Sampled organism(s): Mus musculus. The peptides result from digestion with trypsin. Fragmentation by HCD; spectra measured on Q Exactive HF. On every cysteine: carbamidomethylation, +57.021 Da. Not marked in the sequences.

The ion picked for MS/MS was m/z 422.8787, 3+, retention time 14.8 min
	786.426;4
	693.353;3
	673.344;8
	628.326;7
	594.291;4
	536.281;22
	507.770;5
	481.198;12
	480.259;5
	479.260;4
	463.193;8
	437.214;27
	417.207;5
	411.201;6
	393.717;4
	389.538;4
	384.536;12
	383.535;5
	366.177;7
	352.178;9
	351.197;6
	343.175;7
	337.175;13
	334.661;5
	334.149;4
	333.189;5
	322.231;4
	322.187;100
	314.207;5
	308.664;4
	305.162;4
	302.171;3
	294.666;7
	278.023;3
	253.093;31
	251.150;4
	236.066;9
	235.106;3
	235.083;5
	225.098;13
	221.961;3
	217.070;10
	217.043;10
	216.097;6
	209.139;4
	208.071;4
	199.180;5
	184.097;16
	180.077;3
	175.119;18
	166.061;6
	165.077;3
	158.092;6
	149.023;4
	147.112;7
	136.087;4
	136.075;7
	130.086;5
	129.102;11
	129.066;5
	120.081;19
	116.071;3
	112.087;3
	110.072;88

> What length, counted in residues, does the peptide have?
The peptide has 9 residues.

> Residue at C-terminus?
Arginine [R].

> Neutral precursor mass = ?
1265.614 Da. Working: subtract the proton mass 1.00728 from the m/z, then multiply by 3.

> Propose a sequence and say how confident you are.
DHK[Succinyl]LHVDFR
Assignment confidence: very strong, 99%

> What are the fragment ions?
imm. H = 110.072 | imm. R-NH3 = 112.087 | imm. F = 120.081 | y1-NH3 = 158.092 | y1 = 175.119 | a2 = 225.098 | b2-H2O = 235.083 | internal-LH = 251.150 | b2 = 253.093 | y2-NH3 = 305.162 | y2 = 322.187 | y5++ = 337.175 | b5++ = 366.177 | y8+++ = 384.536 | y6++ = 393.717 | parent-NH3+++ = 417.207 | y3 = 437.214 | b3-H2O = 463.193 | internal-HK[Succinyl]L = 479.260 | y7++ = 507.770 | y4 = 536.281 | b4 = 594.291 | y5 = 673.344 | y6 = 786.426